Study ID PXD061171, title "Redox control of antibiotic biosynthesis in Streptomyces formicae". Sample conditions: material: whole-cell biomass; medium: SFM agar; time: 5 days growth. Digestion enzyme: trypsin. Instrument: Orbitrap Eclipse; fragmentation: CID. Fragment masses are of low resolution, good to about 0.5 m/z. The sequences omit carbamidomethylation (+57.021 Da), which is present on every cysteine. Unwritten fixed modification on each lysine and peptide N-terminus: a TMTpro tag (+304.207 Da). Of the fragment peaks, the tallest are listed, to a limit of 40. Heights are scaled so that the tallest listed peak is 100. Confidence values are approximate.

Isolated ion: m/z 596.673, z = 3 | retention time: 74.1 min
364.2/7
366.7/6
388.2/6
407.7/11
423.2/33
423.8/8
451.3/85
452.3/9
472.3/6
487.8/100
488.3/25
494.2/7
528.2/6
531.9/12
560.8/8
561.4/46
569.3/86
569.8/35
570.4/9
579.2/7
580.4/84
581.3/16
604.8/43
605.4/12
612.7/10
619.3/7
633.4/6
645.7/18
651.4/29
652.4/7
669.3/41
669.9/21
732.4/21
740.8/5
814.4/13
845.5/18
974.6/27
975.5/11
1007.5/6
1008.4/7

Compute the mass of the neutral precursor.
(m/z − 1.00728) × 3 = 1786.997 Da.

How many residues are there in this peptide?
The peptide has 11 residues.

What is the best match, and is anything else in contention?
  GDAALIEYAEK	confident, 99%

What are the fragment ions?
y(1)	451.3
y(2)	580.4
y(3)	651.4
y(4)	814.4
y(4) 2+	407.7
y(5) 2+	472.3
b(4)	619.3
b(5)	732.4
b(5) 2+	366.7
b(6)	845.5
b(6) 2+	423.2
b(7)	974.6
b(7) 2+	487.8
b(8) 2+	569.3
b(9) 2+	604.8
b(10) 2+	669.3
y(3)-H2O	633.4
y(1) iso1	452.3
y(2) iso1	581.3
y(3) iso1	652.4
b(7) iso1	975.5

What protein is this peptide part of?
Histidinol dehydrogenase (hisD, A0ABY3WVM9), residues 51 to 61.

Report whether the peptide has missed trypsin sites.
No, none.

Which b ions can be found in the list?
b4, b5, b6, b7, b8, b9 and b10.

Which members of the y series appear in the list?
y1, y2, y3, y4 and y5.